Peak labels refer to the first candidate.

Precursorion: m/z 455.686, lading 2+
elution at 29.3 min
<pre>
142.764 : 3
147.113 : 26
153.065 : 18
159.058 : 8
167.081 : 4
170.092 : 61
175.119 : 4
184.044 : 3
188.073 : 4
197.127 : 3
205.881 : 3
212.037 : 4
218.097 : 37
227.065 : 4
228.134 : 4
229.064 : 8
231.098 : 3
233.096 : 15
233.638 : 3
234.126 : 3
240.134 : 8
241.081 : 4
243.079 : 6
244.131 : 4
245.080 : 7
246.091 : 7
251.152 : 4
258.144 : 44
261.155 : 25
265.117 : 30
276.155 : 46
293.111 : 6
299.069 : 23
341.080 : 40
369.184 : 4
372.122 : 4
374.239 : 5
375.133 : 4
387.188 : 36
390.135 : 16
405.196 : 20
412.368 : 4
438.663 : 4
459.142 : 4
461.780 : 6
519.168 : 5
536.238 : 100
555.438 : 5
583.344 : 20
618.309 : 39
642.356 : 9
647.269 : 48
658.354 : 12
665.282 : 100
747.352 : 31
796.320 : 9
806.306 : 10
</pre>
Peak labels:
* 147.113 = y1 +K
* 276.155 = y2 +E
* 405.196 = y3 +E
* 536.238 = y4 +M
* 665.282 = y5 +E
* 796.320 = y6 +M
* 246.091 = b2 +NM
* 375.133 = b3 +E
* 258.144 = y2-H2O
* 387.188 = y3-H2O
* 647.269 = y5-H2O
* 229.064 = b2-NH3
* 218.097 = a2
* 372.122 = internal EME-H2O
* 390.135 = internal EME
Best candidate: NMEMEEK
Confidence in the match: 99%
Monoisotopic mass: 909.3572 Da

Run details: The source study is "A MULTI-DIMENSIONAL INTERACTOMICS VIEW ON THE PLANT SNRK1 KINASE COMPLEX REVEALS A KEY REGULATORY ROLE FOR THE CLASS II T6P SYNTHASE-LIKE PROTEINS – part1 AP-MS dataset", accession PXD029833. The sample originates from Arabidopsis thaliana. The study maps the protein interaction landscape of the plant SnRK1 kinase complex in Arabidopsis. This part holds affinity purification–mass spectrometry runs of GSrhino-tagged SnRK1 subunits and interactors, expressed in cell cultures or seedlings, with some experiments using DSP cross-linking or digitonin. The sample was digested using trypsin.